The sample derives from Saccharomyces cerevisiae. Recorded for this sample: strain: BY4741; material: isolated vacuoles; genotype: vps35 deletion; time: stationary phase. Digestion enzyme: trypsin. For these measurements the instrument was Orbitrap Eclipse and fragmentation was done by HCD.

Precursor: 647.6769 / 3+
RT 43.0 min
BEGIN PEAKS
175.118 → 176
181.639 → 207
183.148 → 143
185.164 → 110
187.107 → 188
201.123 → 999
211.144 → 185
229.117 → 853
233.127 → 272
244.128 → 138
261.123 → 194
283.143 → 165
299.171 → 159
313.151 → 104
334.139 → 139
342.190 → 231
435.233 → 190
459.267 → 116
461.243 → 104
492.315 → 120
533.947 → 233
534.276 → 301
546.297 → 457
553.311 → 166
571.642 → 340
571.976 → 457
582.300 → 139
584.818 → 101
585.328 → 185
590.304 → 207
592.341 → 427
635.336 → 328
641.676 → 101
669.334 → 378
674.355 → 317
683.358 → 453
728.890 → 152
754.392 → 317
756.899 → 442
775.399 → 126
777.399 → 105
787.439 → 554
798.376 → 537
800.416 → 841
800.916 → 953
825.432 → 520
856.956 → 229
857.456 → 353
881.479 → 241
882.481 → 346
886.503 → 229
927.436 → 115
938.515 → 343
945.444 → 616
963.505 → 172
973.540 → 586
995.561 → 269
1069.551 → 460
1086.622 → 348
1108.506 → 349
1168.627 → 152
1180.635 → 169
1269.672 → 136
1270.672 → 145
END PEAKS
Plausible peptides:
#1 DLLSGK[+58.0055]TVMIAAHGNSLR, 0.75
Labelled peaks:
BEGIN PEAKS
175.118 → 176 = y1
181.639 → 207 = ?
183.148 → 143 = ?
185.164 → 110 = ?
187.107 → 188 = ?
201.123 → 999 = a2
211.144 → 185 = ?
229.117 → 853 = b2
233.127 → 272 = ?
244.128 → 138 = ?
261.123 → 194 = ?
283.143 → 165 = ?
299.171 → 159 = ?
313.151 → 104 = ?
334.139 → 139 = ?
342.190 → 231 = ?
435.233 → 190 = ?
459.267 → 116 = ?
461.243 → 104 = y9-NH3++
492.315 → 120 = ?
533.947 → 233 = y15+++
534.276 → 301 = ?
546.297 → 457 = y5
553.311 → 166 = ?
571.642 → 340 = y16+++
571.976 → 457 = y16+++ isotope
582.300 → 139 = ?
584.818 → 101 = y11++
585.328 → 185 = ?
590.304 → 207 = ?
592.341 → 427 = ?
635.336 → 328 = y12++
641.676 → 101 = p-H2O+++
669.334 → 378 = ?
674.355 → 317 = ?
683.358 → 453 = y6
728.890 → 152 = ?
754.392 → 317 = y7
756.899 → 442 = y14++
775.399 → 126 = ?
777.399 → 105 = ?
787.439 → 554 = ?
798.376 → 537 = ?
800.416 → 841 = y15++
800.916 → 953 = y15++ isotope
825.432 → 520 = y8
856.956 → 229 = y16++
857.456 → 353 = y16++ isotope
881.479 → 241 = ?
882.481 → 346 = ?
886.503 → 229 = ?
927.436 → 115 = ?
938.515 → 343 = y9
945.444 → 616 = ?
963.505 → 172 = ?
973.540 → 586 = ?
995.561 → 269 = ?
1069.551 → 460 = y10
1086.622 → 348 = ?
1108.506 → 349 = ?
1168.627 → 152 = y11
1180.635 → 169 = ?
1269.672 → 136 = y12
1270.672 → 145 = y12 isotope
END PEAKS